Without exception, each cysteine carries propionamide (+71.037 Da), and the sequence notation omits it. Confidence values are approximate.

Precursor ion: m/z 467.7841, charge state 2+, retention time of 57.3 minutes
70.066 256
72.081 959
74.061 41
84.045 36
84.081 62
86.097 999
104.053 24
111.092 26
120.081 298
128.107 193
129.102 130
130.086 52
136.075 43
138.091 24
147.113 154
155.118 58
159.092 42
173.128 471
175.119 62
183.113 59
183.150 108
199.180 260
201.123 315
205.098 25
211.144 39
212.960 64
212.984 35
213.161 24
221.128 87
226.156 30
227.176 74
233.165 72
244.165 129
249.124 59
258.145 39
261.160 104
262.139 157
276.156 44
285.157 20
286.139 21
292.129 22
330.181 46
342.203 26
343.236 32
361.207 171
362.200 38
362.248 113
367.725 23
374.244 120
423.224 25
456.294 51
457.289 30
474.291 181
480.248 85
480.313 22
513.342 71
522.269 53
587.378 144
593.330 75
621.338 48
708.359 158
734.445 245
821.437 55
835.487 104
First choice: VTFLLVDK
ID confidence: high
PTMs: none; Formula: C45H75N9O12; Theoretical neutral mass: 933.5535 Da; Error: +0.1 ppm; Bond coverage: 7 of 7; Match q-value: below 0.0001; Source protein: Na(+)/H(+) exchange regulatory cofactor NHE-RF3 (PDZK1, Q3T0X8); Neutral mass: 933.554 Da; Order not fixed by the main ion series: none
Peaks accounted for: immonium V = 72.081, immonium T = 74.061, immonium K-NH3 = 84.081, immonium L/I = 86.097, immonium F = 120.081, y1-H2O = 129.102, y1-NH3 = 130.086, y1 = 147.113, a2 = 173.128, b2-H2O = 183.113, b2 = 201.123, int LV = 213.161, int TF-CO = 221.128, int FL-CO = 233.165, int TF = 249.124, int FL = 261.160, y2 = 262.139, b3-H2O = 330.181, y3 = 361.207, y6^2 = 367.725, int FLL = 374.244, y4 = 474.291, y5 = 587.378, y6 = 734.445, y7 = 835.487
Probably co-isolated: ILDLGFEK [z=2] - b2 = 227.176, y2 = 276.156, b3 = 342.203, y3 = 423.224, y4 = 480.248, y5 = 593.330, y6 = 708.359, y7 = 821.437

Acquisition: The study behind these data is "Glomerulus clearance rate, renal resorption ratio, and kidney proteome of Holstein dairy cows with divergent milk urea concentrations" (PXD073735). The origin of the sample is Bos taurus. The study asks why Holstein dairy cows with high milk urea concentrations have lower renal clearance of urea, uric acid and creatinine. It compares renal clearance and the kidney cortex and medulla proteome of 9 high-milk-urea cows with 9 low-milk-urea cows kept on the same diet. Conditions of this sample: strain: German Holstein; material: kidney cortex and medulla; medium: total mixed ration, 15% crude protein. Proteins were subjected to digestion with trypsin. The data come from Q Exactive HF.